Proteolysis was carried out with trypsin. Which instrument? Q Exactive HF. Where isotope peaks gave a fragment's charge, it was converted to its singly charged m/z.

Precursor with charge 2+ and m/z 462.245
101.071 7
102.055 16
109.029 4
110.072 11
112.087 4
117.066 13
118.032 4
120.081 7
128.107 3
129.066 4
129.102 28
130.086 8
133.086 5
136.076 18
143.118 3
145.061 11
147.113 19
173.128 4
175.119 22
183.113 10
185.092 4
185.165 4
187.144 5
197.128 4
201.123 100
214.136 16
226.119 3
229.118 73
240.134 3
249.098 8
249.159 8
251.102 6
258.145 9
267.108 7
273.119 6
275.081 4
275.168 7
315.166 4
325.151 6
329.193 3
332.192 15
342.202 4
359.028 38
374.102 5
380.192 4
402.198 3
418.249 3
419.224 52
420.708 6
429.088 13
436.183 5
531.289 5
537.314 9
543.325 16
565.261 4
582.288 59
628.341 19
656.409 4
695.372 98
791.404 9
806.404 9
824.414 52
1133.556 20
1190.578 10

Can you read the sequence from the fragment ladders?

Precursor (2+) at m/z 462.245: neutral mass 922.475 Da.

In the y series, reading runs from the C-terminus and begins at water plus a proton (19.018):
y1 147.113: +128.095 = K
y2 275.168: +128.055 = Q
y3 332.192: +57.024 = G
y4 419.224: +87.032 = S
y5 582.288: +163.064 = Y
y6 695.372: +113.084 = L/I
y7 824.414: +129.042 = E
Between the last y ion and the whole peptide (MH+): 99.07 = V

The b ions, taken from the N-terminus, build up from a proton (1.007):
b2 229.118: +228.111 = a gap that may be D + L/I, or E + V, or M + P (this step gives no order)
b3 342.202: +113.084 = L/I

With a calculated mass of 922.476 Da, VEIYSGQK is the matched peptide. Caveat: nothing in these steps tells L from I.

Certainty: very strong, 99%
Interpreted peaks:
201.123: a(2)
695.372: y(6)
229.118: b(2)
582.288: y(5)
419.224: y(4)
824.414: y(7)
129.102: y(1)-H2O
147.113: y(1)
136.076: Y immonium
102.055: E immonium
332.192: y(3)
117.066: int. SG-CO
145.061: int. SG
806.404: y(7)-H2O
258.145: y(2)-NH3
130.086: y(1)-NH3
101.071: Q immonium
275.168: y(2)
251.102: int. YS
273.119: int. SGQ
436.183: int. YSGQ
315.166: y(3)-NH3
342.202: b(3)
565.261: y(5)-NH3
402.198: y(4)-NH3